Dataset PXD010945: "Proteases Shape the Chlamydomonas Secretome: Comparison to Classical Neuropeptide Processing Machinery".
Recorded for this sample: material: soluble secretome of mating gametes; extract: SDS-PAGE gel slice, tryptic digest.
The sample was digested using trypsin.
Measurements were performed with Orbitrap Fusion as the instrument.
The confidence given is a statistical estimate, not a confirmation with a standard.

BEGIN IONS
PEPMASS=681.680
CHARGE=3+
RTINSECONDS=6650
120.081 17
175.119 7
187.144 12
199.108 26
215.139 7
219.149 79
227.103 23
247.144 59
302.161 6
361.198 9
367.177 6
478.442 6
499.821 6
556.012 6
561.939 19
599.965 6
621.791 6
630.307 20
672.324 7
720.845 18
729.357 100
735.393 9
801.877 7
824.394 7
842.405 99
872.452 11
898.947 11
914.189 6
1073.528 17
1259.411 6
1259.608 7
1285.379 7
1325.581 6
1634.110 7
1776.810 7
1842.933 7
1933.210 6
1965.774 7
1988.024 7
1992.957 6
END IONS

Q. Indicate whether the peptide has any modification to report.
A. None.

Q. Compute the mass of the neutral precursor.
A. It is 2042.018 Da, since (m/z − 1.00728) × 3 gives that value.

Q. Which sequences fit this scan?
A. VFIPEPTWSNHFNIWR (0.99)

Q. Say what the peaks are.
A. 120.081 is imm. F, 175.119 is y1+, 199.108 is internal PT, 219.149 is a2+, 227.103 is internal PE, 247.144 is b2+, 361.198 is y2+, 561.939 is y13+++, 621.791 is y9-NH3++, 630.307 is y9++, 672.324 is y10-NH3++, 720.845 is y11-NH3++, 729.357 is y11++, 735.393 is y5+, 842.405 is y13++, 872.452 is y6+, 898.947 is y14++, 1073.528 is y8+, 1259.608 is y9+